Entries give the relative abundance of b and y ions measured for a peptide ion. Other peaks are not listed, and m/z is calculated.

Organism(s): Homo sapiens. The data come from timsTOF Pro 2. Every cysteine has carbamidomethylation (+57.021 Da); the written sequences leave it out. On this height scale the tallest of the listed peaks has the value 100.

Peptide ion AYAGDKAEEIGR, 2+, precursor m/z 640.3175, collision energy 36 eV
232.1404;52 (y2)
235.1077;77 (b2)
474.2671;37 (y4)
478.1932;65 (b5)
603.3097;43 (y5)
674.3468;60 (y6)
677.3253;45 (b7)
802.4418;16 (y7)
917.4687;69 (y8)
935.4105;47 (b9)
974.4902;42 (y9)
1045.5272;63 (y10)
1048.4945;100 (b10)

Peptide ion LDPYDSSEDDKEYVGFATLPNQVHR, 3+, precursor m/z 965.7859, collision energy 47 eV
312.1779;24 (y2)
375.7039;25 (y6(2+))
411.2463;18 (y3)
432.2459;31 (y7(2+))
489.2344;28 (b4)
591.8226;37 (y10(2+))
604.2613;21 (b5)
620.3333;31 (y11(2+))
653.3478;18 (y5)
691.2933;16 (b6)
697.7833;20 (b12(2+))
750.4006;100 (y6)
751.3992;54 (y13(2+))
778.3254;14 (b7)
779.3150;24 (b13(2+))
857.3599;14 (b15(2+))
863.4846;26 (y7)
879.9680;38 (y15(2+))
930.8942;14 (b16(2+))
964.5323;25 (y8)
994.9949;28 (y17(2+))
1016.9365;33 (b18(2+))
1022.3949;23 (b9)
1035.5695;7 (y9)
1059.5161;20 (y18(2+))
1103.0322;16 (y19(2+))
1137.4219;13 (b10)
1146.5482;30 (y20(2+))
1182.6378;16 (y10)
1204.0616;20 (y21(2+))
1239.6593;22 (y11)
1285.5934;31 (y22(2+))
1334.1198;41 (y23(2+))
1394.5594;22 (b12)
1557.6227;6 (b13)

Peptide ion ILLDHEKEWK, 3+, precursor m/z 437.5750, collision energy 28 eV
333.1921;29 (y2)
360.1898;38 (y5(2+))
428.7192;39 (y6(2+))
486.2327;33 (y7(2+))
542.7747;37 (y8(2+))
590.3297;20 (y4)
599.3168;100 (y9(2+))
719.3723;18 (y5)
721.3879;12 (b6)
856.4312;14 (y6)
971.4581;13 (y7)
978.5255;10 (b8)
1084.5422;26 (y8)

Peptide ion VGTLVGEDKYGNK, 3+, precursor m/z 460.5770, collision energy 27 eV
258.1448;28 (b3)
371.2289;42 (b4)
455.7169;75 (y8(2+))
481.2405;80 (y4)
505.2511;79 (y9(2+))
561.7931;48 (y10(2+))
609.3355;17 (y5)
612.3170;45 (y11(2+))
640.8277;100 (y12(2+))
724.3624;27 (y6)
853.4050;40 (y7)
910.4265;92 (y8)
1009.4949;46 (y9)
1122.5790;33 (y10)

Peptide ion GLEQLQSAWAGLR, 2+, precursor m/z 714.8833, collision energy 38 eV
541.2980;58 (b5)
602.3409;100 (y5)
673.3780;63 (y6)
760.4100;74 (y7)
827.4258;63 (b8)
888.4686;46 (y8)
1001.5527;87 (y9)
1129.6113;55 (y10)
1141.5636;56 (b11)
1258.6538;81 (y11)

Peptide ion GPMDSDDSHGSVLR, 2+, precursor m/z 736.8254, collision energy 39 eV
401.1489;54 (b4)
488.1810;7 (b5)
531.3250;100 (y5)
668.3839;33 (y6)
718.2349;36 (b7)
755.4158;41 (y7)
805.2668;52 (b8)
870.4428;71 (y8)
942.3258;26 (b9)
985.4697;41 (y9)
1072.5018;50 (y10)
1086.3793;41 (b11)
1185.4476;8 (b12)
1187.5287;20 (y11)
1318.5692;36 (y12)

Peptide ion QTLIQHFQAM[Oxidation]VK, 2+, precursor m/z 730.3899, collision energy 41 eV
246.1812;100 (y2)
343.1976;76 (b3)
592.3123;69 (y5)
739.3807;63 (y6)
996.5261;81 (b8)
1004.4982;65 (y8)
1117.5823;58 (y9)

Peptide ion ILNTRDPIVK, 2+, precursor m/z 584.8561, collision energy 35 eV
246.1812;47 (y2)
359.2653;65 (y3)
456.3181;100 (y4)
571.3450;53 (y5)
598.3671;38 (b5)
713.3940;87 (b6)
810.4468;43 (b7)
828.4938;20 (y7)
923.5309;61 (b8)
942.5367;49 (y8)
1022.5993;46 (b9)
1055.6207;47 (y9)